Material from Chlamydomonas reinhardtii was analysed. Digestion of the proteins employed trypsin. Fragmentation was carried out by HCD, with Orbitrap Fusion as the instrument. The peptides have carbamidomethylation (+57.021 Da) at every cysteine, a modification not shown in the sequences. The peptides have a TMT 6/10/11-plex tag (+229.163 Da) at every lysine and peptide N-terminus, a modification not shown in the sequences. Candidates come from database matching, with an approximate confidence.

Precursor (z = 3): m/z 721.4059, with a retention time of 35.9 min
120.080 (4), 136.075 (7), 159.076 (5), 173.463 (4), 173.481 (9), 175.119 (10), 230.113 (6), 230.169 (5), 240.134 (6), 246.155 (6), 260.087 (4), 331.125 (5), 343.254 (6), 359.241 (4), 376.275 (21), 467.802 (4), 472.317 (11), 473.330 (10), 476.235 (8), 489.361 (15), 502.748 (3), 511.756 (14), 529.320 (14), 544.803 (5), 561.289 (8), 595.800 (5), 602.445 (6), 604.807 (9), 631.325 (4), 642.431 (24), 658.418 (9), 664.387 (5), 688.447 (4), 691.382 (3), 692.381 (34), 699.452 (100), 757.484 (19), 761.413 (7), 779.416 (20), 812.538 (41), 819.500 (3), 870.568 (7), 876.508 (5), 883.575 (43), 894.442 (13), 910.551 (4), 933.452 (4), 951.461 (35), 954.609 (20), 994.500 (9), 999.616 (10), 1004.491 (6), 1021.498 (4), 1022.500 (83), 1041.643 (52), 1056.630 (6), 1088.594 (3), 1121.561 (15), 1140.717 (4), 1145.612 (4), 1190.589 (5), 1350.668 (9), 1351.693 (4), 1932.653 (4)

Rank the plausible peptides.
EIGYSN(deam)GAVSAALGGLLLAR (0.99)

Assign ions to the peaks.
[(175.119, "y1 +R"), (246.155, "y2 +A"), (359.241, "y3 +L"), (642.431, "y6 +GLL"), (699.452, "y7 +G"), (812.538, "y8 +L"), (883.575, "y9 +A"), (954.609, "y10 +A"), (1041.643, "y11 +S"), (1140.717, "y12 +V"), (529.320, "b3 +EIG"), (692.381, "b4 +Y"), (779.416, "b5 +S"), (894.442, "b6 +N(deam)"), (951.461, "b7 +G"), (1022.500, "b8 +A"), (1121.561, "b9 +V"), (1350.668, "b12 +SAA"), (761.413, "b5-H2O"), (933.452, "b7-H2O"), (1004.491, "b8-H2O"), (1190.589, "b10-H2O"), (664.387, "a4"), (994.500, "a8"), (159.076, "int. SA"), (230.113, "int. SAA"), (260.087, "int. SN(deam)G"), (331.125, "int. SN(deam)GA"), (136.075, "Y immonium"), (230.169, "whole tag")]

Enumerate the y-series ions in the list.
y1, y2, y3, y6, y7, y8, y9, y10, y11 and y12.

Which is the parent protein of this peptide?
Uncharacterized protein (CHLRE_07g349200v5, A0A2K3DL49), residues 104 to 123.